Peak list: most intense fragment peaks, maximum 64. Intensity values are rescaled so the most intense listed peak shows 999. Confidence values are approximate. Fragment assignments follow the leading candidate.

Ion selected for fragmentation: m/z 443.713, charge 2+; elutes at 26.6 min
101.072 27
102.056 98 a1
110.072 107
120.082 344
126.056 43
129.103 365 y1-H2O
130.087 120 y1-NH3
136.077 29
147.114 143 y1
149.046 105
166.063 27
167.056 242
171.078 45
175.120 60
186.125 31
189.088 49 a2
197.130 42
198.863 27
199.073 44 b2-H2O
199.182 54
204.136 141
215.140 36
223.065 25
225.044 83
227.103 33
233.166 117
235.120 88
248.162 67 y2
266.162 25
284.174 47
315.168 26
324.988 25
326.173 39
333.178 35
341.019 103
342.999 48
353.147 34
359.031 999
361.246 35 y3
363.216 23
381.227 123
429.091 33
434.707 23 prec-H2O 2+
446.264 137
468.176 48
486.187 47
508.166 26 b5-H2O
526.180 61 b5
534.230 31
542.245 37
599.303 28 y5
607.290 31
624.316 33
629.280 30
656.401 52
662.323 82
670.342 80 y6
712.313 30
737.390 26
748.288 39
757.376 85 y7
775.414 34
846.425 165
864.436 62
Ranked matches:
#1 ESATDLTK with a sodium ion in place of a proton (+21.982 Da) (unlocalised) - strong, 90%
Species: Candida albicans | Observed mass: 885.411 Da

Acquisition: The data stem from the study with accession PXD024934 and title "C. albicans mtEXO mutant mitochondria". This sample is of Candida albicans origin. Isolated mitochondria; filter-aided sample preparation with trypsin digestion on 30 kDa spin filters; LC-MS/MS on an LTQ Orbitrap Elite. The protease here was trypsin. MS instrument: LTQ Orbitrap Elite | fragmentation: HCD.